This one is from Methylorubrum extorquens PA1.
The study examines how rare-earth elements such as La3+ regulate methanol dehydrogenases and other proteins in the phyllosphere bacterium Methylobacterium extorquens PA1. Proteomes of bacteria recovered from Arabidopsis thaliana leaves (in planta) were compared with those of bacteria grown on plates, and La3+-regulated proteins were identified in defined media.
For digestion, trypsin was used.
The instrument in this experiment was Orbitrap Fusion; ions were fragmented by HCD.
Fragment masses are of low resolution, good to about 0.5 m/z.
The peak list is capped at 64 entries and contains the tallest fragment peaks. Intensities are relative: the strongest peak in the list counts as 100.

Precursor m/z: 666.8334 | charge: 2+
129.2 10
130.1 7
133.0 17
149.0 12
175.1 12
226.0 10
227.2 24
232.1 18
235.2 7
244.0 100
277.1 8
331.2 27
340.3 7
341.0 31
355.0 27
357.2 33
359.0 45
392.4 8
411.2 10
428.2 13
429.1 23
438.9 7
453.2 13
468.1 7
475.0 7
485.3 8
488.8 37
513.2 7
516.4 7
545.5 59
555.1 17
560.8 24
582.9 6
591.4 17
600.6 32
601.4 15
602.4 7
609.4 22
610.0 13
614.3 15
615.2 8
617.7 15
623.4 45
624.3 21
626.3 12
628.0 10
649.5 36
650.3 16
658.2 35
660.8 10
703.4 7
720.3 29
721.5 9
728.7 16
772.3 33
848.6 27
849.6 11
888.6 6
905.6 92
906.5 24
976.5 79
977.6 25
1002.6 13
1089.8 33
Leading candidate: DQLAGKEMEVGR
Assignment confidence: very strong
Lower-ranked matches: none
PTMs: none; Formula: C54H93N17O20S; Monoisotopic mass: 1331.6503 Da; Protein: Outer membrane protein assembly factor BamD (bamD, A0A2N9AQJ1); Position in protein: 178-189; Organism: Methylorubrum extorquens; Residues the ladder does not order: M8-E9
Assignments: 175.1 y1, 226.0 b2-H2O, 227.2 b2-NH3, 232.1 y2, 244.0 b2, 331.2 y3, 340.3 b3-NH3, 357.2 b3, 411.2 b4-NH3, 428.2 b4, 453.2 y8²⁺, 468.1 b5-NH3, 485.3 b5, 488.8 y9²⁺, 545.5 y10²⁺, 591.4 y5, 609.4 y11²⁺, 658.2 parent-H2O²⁺, 703.4 y6-NH3, 720.3 y6, 721.5 y6 M+1, 848.6 y7, 849.6 y7 M+1, 888.6 y8-NH3, 905.6 y8, 906.5 y8 M+1, 976.5 y9, 977.6 y9 M+1, 1002.6 b9, 1089.8 y10